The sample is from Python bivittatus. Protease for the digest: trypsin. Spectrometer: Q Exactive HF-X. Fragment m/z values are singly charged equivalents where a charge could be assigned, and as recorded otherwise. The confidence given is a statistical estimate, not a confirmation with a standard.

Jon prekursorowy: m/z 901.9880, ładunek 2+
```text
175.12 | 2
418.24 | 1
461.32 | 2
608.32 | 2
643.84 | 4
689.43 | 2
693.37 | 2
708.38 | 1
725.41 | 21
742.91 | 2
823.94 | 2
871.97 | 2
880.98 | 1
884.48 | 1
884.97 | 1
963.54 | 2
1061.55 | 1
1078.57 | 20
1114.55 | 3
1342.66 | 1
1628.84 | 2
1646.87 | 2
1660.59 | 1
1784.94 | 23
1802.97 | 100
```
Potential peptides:
* (+304.21)-RVEHHDHAVVSGR - very high, 99%
Modified residues: a TMTpro tag on the N-terminus
Monoisotopic mass: 1801.9621 Da
Mass error: -0.3 ppm
Matched intensity: 84%
Protein's organism: Python bivittatus
Observed mass: 1801.961 Da
Fragment ions: 175.12 y1, 418.24 y4, 461.32 b1, 608.32 b7^2+, 643.84 b8^2+, 689.43 b3, 693.37 b9^2+, 708.38 y7-NH3, 725.41 y7, 742.91 b10^2+, 963.54 b5, 1061.55 b6-NH3, 1078.57 b6, 1114.55 y10, 1342.66 y12, 1628.84 b12, 1802.97 precursor